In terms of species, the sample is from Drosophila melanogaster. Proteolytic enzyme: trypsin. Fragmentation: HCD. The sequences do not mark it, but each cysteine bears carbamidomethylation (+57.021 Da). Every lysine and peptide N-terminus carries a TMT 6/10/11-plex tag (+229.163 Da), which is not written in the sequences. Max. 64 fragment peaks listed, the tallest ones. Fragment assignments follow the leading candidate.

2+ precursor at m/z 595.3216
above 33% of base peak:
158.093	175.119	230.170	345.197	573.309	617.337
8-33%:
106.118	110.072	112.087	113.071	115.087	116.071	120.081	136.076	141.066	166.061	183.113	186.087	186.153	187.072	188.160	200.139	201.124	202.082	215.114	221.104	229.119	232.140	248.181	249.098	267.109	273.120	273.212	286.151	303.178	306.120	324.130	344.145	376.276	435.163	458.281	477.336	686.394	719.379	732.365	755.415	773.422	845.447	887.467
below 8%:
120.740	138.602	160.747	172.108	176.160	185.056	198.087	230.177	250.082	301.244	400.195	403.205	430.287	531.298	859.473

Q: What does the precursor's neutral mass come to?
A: Result 1188.629 Da; calc: (m/z − 1.00728) × 2.

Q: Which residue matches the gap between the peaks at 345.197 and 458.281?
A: Observed 113.084, residue mass 113.084, matched to leucine or isoleucine (L/I).

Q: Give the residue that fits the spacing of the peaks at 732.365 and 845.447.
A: Measured gap 113.082 versus residue mass 113.084: a match to leucine or isoleucine (L/I).

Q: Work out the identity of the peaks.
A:
175.12 y1 +R
232.14 y2 +G
303.18 y3 +A
617.34 y6 +LSN
732.37 y7 +D
845.45 y8 +L
345.20 b1 +D
458.28 b2 +L
573.31 b3 +D
686.39 b4 +L
773.42 b5 +S
887.47 b6 +N
158.09 y1-NH3
215.11 y2-NH3
286.15 y3-NH3
400.20 y4-NH3
755.42 b5-H2O
430.29 a2
859.47 a6
183.11 internal LS-H2O
186.09 internal NA
201.12 internal LS
202.08 internal SN
229.12 internal LD
273.12 internal SNA
112.09 imm. R-NH3
230.17 whole tag

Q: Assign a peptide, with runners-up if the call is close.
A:
  DLDLSNAGR: 0.99

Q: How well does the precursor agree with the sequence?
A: That is an error of -1.3 ppm, since the calculated m/z is 595.3224.

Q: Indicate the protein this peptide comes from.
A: General transcription factor IIF subunit 2 (TfIIFbeta, P41900), residues 15 to 23.

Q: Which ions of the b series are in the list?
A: b1, b2, b3, b4, b5 and b6.

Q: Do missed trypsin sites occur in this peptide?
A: No missed cleavages.